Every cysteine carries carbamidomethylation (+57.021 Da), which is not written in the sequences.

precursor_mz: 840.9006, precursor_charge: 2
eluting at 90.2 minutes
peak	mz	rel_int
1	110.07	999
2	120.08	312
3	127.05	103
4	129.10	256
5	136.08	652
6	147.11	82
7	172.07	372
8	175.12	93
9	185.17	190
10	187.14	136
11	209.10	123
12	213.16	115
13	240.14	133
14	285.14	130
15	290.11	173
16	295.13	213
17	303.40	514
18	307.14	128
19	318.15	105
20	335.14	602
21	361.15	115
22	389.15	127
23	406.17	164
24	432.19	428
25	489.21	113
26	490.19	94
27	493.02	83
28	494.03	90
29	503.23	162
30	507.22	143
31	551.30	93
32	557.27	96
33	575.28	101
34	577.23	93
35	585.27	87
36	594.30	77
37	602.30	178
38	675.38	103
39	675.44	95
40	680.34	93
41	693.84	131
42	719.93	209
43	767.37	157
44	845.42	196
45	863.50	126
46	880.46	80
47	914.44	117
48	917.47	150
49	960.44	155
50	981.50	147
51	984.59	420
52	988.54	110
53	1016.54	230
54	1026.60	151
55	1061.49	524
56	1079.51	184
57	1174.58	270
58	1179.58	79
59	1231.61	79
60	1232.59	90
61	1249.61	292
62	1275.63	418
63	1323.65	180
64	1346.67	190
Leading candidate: GNYATLTDKDVAHFE
Assignment confidence: confident, 99%
Modified residues: none; Molecular formula: C74H109N19O26; Calculated mass: 1679.7791 Da; Bonds covered: 12 of 14; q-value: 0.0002; Measured neutral mass: 1679.787 Da
Assignments: 295.13 is y2; 432.19 is y3; 503.23 is y4; 602.30 is y5; 845.42 is y7; 960.44 is y8; 1061.49 is y9; 1174.58 is y10; 1275.63 is y11; 1346.67 is y12; 172.07 is b2; 335.14 is b3; 406.17 is b4; 507.22 is b5; 1079.51 is b10; 1249.61 is b12; 693.84 is b13^2+; 767.37 is b14^2+; 389.15 is b4-NH3; 489.21 is b5-H2O; 490.19 is b5-NH3; 1231.61 is b12-H2O; 1232.59 is b12-NH3; 307.14 is a3; 209.10 is internal AH; 285.14 is internal HF; 110.07 is immonium H; 120.08 is immonium F; 136.08 is immonium Y

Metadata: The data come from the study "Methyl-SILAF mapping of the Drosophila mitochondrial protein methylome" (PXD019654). The biological source of the sample is Drosophila melanogaster. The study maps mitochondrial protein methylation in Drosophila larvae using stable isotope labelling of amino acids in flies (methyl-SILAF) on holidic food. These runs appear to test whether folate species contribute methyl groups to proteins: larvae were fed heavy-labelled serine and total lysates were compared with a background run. Proteolytic enzyme: trypsin. Precursors were fragmented using HCD.